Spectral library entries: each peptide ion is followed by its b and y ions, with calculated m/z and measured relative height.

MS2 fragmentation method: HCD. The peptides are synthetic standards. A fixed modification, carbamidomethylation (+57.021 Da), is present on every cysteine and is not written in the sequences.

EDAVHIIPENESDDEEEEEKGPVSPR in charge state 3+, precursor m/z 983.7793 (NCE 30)
175.119 30 y1
245.077 110 b2
272.172 220 y2
316.114 210 b3
359.204 290 y3
370.724 80 y7²⁺
415.182 40 b4
552.241 789 b5
555.325 340 y5
564.288 80 y10²⁺
612.346 999 y6
628.810 30 y11²⁺
665.325 809 b6
693.331 110 y12²⁺
740.441 300 y7
750.844 80 y13²⁺
778.409 669 b7
847.363 30 b15²⁺
851.874 30 y15²⁺
869.484 230 y8
875.462 20 b8
973.417 140 y17²⁺
998.527 180 y9
1037.938 30 y18²⁺
1086.464 989 y19²⁺
1127.569 160 y10
1143.006 360 y20²⁺
1199.548 60 y21²⁺
1256.612 100 y11
1268.078 100 y22²⁺
1385.654 60 y12
1449.649 30 b13
1500.681 40 y13
1702.740 30 y15

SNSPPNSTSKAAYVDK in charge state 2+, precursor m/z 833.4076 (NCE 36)
147.113 190 y1
202.082 330 b2
262.140 420 y2
289.114 180 b3
361.208 230 y3
386.167 30 b4
524.271 140 y4
592.301 30 y11²⁺
595.309 110 y5
640.828 340 y12²⁺
666.346 170 y6
689.354 999 y13²⁺
732.870 110 y14²⁺
794.441 40 y7
881.473 80 y8
982.520 130 y9
1069.552 160 y10
1142.544 30 b12
1183.595 110 y11
1280.648 539 y12
1377.701 100 y13

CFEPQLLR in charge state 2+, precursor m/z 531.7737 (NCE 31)
175.119 70 y1
288.203 50 y2
308.106 240 b2
313.703 100 y5²⁺
401.287 50 y3
437.149 160 b3
529.346 40 y4
626.398 999 y5
755.441 420 y6
902.509 100 y7

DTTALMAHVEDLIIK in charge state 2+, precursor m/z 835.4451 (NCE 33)
147.113 744 y1
217.082 191 b2
260.197 999 y2
318.130 244 b3
373.281 159 y3
389.167 819 b4
483.785 181 y8²⁺
486.365 404 y4
502.251 542 b5
519.303 117 y9²⁺
584.823 244 y10²⁺
592.766 117 b11²⁺
601.392 149 y5
633.291 149 b6
641.365 255 y11²⁺
649.308 42 b12²⁺
676.884 202 y12²⁺
704.328 138 b7
727.408 213 y13²⁺
730.435 287 y6
777.932 117 y14²⁺
829.503 361 y7
841.387 276 b8
940.456 234 b9
966.562 670 y8
1037.599 712 y9
1069.498 128 b10
1168.639 701 y10
1184.525 606 b11
1281.724 276 y11
1297.609 648 b12
1352.761 106 y12
1410.693 478 b13
1453.808 32 y13
1523.777 106 b14

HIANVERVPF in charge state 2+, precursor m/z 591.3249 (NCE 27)
166.086 130 y1
251.150 460 b2
263.139 140 y2
322.187 50 b3
362.207 10 y3
410.725 50 b7²⁺
436.230 20 b4
460.259 90 b8²⁺
508.785 40 b9²⁺
518.309 30 y4
535.299 30 b5
647.351 70 y5
746.420 30 y6
820.442 10 b7
860.462 140 y7
919.511 80 b8
931.500 999 y8
1044.584 190 y9

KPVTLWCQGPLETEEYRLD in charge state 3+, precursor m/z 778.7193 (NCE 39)
134.045 143 y1
226.155 285 b2
247.129 104 y2
325.223 415 b3
403.230 246 y3
426.271 259 b4
539.355 623 b5
566.293 934 y4
695.336 675 y5
725.434 441 b6
824.378 519 y6
885.465 221 b7
925.426 999 y7
1013.524 91 b8
1054.469 753 y8
1070.545 246 b9
1167.553 285 y9
1264.606 143 y10
1321.627 117 y11

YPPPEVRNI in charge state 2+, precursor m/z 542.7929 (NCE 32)
132.102 30 y1
261.123 140 b2
358.176 10 b3
364.208 100 y6²⁺
412.735 380 y7²⁺
461.261 290 y8²⁺
501.314 70 y4
630.357 20 y5
727.410 270 y6
824.462 999 y7
921.515 30 y8

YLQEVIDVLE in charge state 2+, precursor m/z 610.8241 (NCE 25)
148.060 839 y1
261.145 999 y2
405.213 100 b3
475.240 170 y4
534.256 180 b4
588.324 60 y5
633.324 400 b5
746.408 180 b6
861.435 769 b7
960.504 869 b8
1073.588 130 b9